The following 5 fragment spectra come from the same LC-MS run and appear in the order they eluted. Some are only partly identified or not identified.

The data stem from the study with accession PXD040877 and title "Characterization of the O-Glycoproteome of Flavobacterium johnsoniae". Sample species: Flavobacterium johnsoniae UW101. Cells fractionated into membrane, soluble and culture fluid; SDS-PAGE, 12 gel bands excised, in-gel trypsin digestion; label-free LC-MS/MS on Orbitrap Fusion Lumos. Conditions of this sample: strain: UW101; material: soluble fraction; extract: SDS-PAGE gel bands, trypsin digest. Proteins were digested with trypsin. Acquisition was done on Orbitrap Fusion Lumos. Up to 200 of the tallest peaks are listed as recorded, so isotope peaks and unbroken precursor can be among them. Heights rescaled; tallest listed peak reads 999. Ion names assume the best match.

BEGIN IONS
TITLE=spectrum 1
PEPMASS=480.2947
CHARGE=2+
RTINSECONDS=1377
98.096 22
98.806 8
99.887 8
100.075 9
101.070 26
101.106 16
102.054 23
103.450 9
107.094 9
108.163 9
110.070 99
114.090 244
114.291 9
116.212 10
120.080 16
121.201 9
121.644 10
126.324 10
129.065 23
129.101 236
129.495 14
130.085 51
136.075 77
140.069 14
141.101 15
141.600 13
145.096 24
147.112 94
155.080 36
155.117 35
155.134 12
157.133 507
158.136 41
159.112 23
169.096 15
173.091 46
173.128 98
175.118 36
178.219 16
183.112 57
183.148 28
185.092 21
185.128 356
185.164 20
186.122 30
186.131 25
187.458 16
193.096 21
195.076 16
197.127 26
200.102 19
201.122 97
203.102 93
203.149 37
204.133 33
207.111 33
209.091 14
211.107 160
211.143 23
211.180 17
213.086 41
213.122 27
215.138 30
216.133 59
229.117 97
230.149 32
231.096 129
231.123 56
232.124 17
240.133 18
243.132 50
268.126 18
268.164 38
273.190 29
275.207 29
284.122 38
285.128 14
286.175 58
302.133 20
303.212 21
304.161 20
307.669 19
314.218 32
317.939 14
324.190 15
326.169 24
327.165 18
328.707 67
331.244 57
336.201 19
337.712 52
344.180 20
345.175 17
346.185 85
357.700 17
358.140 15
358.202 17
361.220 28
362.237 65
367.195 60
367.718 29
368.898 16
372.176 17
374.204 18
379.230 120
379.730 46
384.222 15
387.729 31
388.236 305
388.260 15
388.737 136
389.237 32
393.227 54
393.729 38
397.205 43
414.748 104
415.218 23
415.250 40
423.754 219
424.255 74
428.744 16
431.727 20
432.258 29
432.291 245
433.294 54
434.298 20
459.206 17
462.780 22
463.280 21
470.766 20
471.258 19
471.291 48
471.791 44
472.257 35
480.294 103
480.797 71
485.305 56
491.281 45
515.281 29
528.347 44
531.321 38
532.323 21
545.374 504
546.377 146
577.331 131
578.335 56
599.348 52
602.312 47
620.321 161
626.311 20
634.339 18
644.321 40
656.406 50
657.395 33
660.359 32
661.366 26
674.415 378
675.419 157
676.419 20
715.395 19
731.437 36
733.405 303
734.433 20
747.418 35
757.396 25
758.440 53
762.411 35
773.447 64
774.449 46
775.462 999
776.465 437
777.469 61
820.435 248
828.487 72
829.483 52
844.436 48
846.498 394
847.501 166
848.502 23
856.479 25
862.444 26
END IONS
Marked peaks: y1 203.149; y2 331.244; y3 432.291; y4 545.374; y4(2+) 273.190; y5 674.415; y5(2+) 337.712; y6 775.462; y6(2+) 388.236; y7 846.498; y7(2+) 423.754; b2 185.128; b3 286.175; b4 415.218; y1-NH3 186.122; y2-NH3 314.218; y4-NH3 528.347; y5-H2O 656.406; y5-NH3 657.395; y5-H2O(2+) 328.707; y6-NH3 758.440; y7-H2O 828.487; y7-H2O(2+) 414.748; b3-H2O 268.164; b4-H2O 397.205; a2 157.133; precursor-H2O(2+) 471.291; precursor(2+) 480.294; internal-AT-CO 145.096; internal-AT-H2O 155.080; internal-AT 173.091; internal-LT-H2O 197.127; internal-TE-CO 203.102; internal-TE-H2O 213.086; internal-LT 215.138; internal-TK 230.149; internal-TE 231.096; internal-EL 243.132; internal-ATE-H2O 284.122; internal-ATE 302.133; internal-TEL-H2O 326.169; internal-TEL 344.180; Imm-K 101.106; Imm-E 102.054; a2 iso1 158.136; b2 iso1 186.131; internal-ATE-H2O iso1 285.128; y6(2+) iso1 388.737; y6(2+) iso2 389.237; y7-H2O(2+) iso1 415.250; y7(2+) iso1 424.255; y3 iso1 433.294; y3 iso2 434.298; precursor-H2O(2+) iso1 471.791; precursor(2+) iso1 480.797; y4 iso1 546.377; y5 iso1 675.419; y5 iso2 676.419; y6 iso1 776.465; y6 iso2 777.469; y7 iso1 847.501; y7 iso2 848.502
Match: LATELTKR[Dimethyl]
Est. probability: 65%
Other possibilities: LATELTK[Dimethyl]R [25%]
Localization is not certain.
Protein match: Large ribosomal subunit protein uL29 (rpmC, A5FMZ2)
Organism: Flavobacterium johnsoniae

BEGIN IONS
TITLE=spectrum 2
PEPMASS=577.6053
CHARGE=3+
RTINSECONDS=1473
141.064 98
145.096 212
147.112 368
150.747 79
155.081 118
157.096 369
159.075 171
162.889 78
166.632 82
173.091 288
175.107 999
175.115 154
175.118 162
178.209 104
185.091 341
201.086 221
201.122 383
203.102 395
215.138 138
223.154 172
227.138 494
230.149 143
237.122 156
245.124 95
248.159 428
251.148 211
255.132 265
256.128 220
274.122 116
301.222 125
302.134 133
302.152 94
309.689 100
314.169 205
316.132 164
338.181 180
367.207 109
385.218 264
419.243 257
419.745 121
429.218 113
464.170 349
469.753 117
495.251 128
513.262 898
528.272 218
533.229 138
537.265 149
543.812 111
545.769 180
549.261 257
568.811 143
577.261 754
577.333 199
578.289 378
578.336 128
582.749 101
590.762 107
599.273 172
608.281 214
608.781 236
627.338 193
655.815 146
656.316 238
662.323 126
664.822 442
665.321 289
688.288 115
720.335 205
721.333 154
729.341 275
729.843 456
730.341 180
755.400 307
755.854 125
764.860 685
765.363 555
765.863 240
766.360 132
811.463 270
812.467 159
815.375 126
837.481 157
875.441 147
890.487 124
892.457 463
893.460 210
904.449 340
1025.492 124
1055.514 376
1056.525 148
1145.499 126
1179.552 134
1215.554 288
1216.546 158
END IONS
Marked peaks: y1 147.112; y2 248.159; y3 385.218; y4 528.272; y6 755.400; y7 892.457; y8 1055.514; y9 1215.554; y9(2+) 608.281; y10(2+) 664.822; y11(2+) 729.341; y12(2+) 764.860; y13(2+) 815.375; b2 203.102; y2-H2O 230.149; y3-H2O 367.207; y7-NH3 875.441; y9-H2O(2+) 599.273; y10-H2O(2+) 655.815; y11-H2O(2+) 720.335; y12-H2O(2+) 755.854; b2-H2O 185.091; b3-H2O 256.128; a2 175.107; internal-TA-CO 145.096; internal-TA-H2O 155.081; internal-TA 173.091; internal-AE 201.086; internal-LC[Carbamidomethyl] 274.122; internal-TAE 302.134; internal-AEL 314.169; internal-LE[Methyl]HT 495.251; y9(2+) iso1 608.781; y10(2+) iso1 665.321; y11(2+) iso1 729.843; y11(2+) iso2 730.341; y12(2+) iso1 765.363; y12(2+) iso2 765.863; y12(2+) iso3 766.360; y7 iso1 893.460; y8 iso1 1056.525
Match: TTAELC[Carbamidomethyl]YHNLE[Methyl]HTK
Est. probability: 90%
Other possibilities: none
Protein match: Metal dependent phosphohydrolase (Fjoh_4472, A5FBE2)
Organism: Flavobacterium johnsoniae

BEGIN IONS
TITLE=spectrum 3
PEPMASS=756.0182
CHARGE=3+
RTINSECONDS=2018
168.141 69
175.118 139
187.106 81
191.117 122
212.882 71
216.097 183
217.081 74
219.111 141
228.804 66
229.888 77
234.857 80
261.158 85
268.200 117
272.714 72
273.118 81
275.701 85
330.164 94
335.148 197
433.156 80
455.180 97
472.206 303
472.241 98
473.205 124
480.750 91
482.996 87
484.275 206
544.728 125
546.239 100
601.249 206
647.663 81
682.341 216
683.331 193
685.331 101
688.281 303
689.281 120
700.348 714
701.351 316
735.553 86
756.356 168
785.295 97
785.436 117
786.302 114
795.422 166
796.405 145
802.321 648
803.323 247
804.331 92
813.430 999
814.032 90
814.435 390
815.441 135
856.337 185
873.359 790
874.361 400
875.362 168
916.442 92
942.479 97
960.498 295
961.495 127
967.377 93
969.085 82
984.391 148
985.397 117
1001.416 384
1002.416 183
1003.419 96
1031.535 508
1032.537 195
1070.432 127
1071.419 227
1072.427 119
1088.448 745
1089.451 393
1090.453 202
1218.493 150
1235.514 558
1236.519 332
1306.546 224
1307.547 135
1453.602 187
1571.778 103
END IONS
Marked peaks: y1 175.118; y2 335.148; y3 472.206; y4 601.249; y5 688.281; y6 802.321; y7 873.359; y8 1001.416; y9 1088.448; y9(2+) 544.728; y10 1235.514; y11 1306.546; b2 268.200; b4 484.275; b6 700.348; b7 813.430; b8 960.498; b8(2+) 480.750; b9 1031.535; y3-NH3 455.180; y6-NH3 785.295; y7-NH3 856.337; y8-NH3 984.391; y9-H2O 1070.432; y9-NH3 1071.419; y10-NH3 1218.493; b6-H2O 682.341; b7-H2O 795.422; b7-NH3 796.405; b8-H2O 942.479; b8-NH3(2+) 472.241; a7 785.436; internal-FA-CO 191.117; internal-SQ 216.097; internal-TD 217.081; internal-FA 219.111; internal-IF 261.158; internal-ANS 273.118; internal-LTD 330.164; internal-TDSE 433.156; y3 iso1 473.205; y5 iso1 689.281; b6 iso1 701.351; y6 iso1 803.323; y6 iso2 804.331; b7 iso1 814.435; b7 iso2 815.441; y7 iso1 874.361; y7 iso2 875.362; b8 iso1 961.495; y8-NH3 iso1 985.397; y8 iso1 1002.416; y8 iso2 1003.419; b9 iso1 1032.537; y9-NH3 iso1 1072.427; y9 iso1 1089.451; y9 iso2 1090.453; y10 iso1 1236.519; y11 iso1 1307.547
Match: [Delta:H(2)C(2)]-KLTDSEIFAFSQANSEHC[Carbamidomethyl]R
Est. probability: 90%
Other possibilities: none
Protein match: Phosphoribosylformylglycinamidine synthase (purL, A5FAQ1)
Organism: Flavobacterium johnsoniae

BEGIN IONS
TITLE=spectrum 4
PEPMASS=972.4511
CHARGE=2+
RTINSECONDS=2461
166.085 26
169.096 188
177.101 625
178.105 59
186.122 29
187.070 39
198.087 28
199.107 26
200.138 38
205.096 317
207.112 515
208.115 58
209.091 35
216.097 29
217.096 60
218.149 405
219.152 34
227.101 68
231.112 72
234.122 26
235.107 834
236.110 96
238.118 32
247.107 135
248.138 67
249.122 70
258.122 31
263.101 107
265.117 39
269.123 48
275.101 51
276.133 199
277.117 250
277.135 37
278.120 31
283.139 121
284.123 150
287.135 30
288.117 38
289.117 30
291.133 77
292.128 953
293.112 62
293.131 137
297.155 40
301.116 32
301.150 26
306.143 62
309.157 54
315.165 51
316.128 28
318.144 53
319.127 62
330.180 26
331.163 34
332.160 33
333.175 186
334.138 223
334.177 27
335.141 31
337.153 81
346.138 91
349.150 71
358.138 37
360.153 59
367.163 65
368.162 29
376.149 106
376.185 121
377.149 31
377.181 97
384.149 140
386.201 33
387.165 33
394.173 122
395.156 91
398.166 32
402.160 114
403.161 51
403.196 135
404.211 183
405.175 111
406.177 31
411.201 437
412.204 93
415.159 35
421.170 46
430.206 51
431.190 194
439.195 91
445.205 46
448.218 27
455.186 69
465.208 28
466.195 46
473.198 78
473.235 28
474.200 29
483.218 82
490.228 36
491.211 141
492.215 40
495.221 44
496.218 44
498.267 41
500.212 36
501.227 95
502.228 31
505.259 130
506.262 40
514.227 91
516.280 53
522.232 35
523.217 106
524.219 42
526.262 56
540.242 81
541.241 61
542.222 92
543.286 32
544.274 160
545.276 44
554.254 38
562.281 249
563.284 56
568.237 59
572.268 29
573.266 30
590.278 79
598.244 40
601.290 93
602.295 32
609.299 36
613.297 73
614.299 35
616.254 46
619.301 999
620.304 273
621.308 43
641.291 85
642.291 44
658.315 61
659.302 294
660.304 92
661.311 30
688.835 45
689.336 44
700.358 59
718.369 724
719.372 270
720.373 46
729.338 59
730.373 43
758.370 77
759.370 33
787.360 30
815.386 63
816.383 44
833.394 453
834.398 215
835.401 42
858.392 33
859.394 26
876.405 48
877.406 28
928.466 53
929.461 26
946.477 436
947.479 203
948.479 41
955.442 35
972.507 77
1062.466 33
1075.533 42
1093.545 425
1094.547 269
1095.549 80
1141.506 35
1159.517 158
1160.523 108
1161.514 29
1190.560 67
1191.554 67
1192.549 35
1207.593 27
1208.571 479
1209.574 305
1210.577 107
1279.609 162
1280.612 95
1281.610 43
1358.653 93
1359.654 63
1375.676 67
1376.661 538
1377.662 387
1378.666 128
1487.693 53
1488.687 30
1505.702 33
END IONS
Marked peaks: y2 218.149; y3 333.175; y4 404.211; y5 505.259; y6 562.281; y7 619.301; y8 718.369; y9 833.394; y10 946.477; y11 1093.545; y12 1208.571; y13 1279.609; y14 1376.661; y14(2+) 688.835; y15 1505.702; b2 235.107; b3 292.128; b4 439.195; b5 568.237; y2-H2O 200.138; y3-H2O 315.165; y4-H2O 386.201; y6-H2O 544.274; y7-H2O 601.290; y8-H2O 700.358; y9-H2O 815.386; y10-H2O 928.466; y11-H2O 1075.533; y12-H2O 1190.560; y14-H2O 1358.653; y15-H2O 1487.693; b2-H2O 217.096; a2 207.112; a4 411.201; a5 540.242; internal-PA 169.096; internal-GF-CO 177.101; internal-AN[Deamidated] 187.070; internal-GGT-H2O 198.087; internal-EP-CO 199.107; internal-GF 205.096; internal-EP-H2O 209.091; internal-GGT 216.097; internal-EP 227.101; internal-FE-CO 249.122; internal-N[Deamidated]F 263.101; internal-AGF 276.133; internal-FE 277.117; internal-PAN[Deamidated] 284.123; internal-GGTA 287.135; internal-TAD 288.117; internal-GFE-H2O 316.128; internal-GFE 334.138; internal-N[Deamidated]FL 376.185; internal-AGFE 405.175; internal-GFEP 431.190; internal-FEPA 445.205; internal-N[Deamidated]FLD 491.211; internal-PAN[Deamidated]FLD 659.302; internal-GF-CO iso1 178.105; a2 iso1 208.115; y2 iso1 219.152; b2 iso1 236.110; internal-AGF iso1 277.135; internal-FE iso1 278.120; b3 iso1 293.131; y3 iso1 334.177; internal-GFE iso1 335.141; internal-AGFE iso1 406.177; a4 iso1 412.204; internal-N[Deamidated]FLD iso1 492.215; y5 iso1 506.262; a5 iso1 541.241; y6-H2O iso1 545.276; y6 iso1 563.284; y7-H2O iso1 602.295; y7 iso1 620.304; y7 iso2 621.308; internal-PAN[Deamidated]FLD iso1 660.304; internal-PAN[Deamidated]FLD iso2 661.311; y14(2+) iso1 689.336; y8 iso1 719.372; y8 iso2 720.373; y9-H2O iso1 816.383; y9 iso1 834.398; y9 iso2 835.401; y10-H2O iso1 929.461; y10 iso1 947.479; y10 iso2 948.479; y11 iso1 1094.547; y11 iso2 1095.549; y12-H2O iso1 1191.554; y12-H2O iso2 1192.549; y12 iso1 1209.574; y12 iso2 1210.577; y13 iso1 1280.612; y13 iso2 1281.610; y14-H2O iso1 1359.654; y14 iso1 1377.662; y14 iso2 1378.666; y15-H2O iso1 1488.687
Match: YAGFEPAN[Deamidated]FLDVGGTADAK
Est. probability: 99%
Other possibilities: none
Protein match: Succinate--CoA ligase [ADP-forming] subunit beta (sucC, A5FHX8)
Organism: Flavobacterium johnsoniae

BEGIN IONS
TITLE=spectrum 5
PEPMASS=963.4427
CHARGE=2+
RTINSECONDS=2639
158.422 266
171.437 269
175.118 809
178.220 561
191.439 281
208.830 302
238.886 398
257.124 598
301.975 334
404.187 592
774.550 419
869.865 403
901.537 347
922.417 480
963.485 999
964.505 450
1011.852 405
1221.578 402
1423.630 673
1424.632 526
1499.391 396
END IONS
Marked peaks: y1 175.118; y7 922.417; y10 1221.578; y12 1423.630; b3 257.124; b4 404.187; y12 iso1 1424.632
Match: GAQFVDSAIDM[Dioxidation]IIENDR
Est. probability: 35%
Other possibilities: anything else [65%]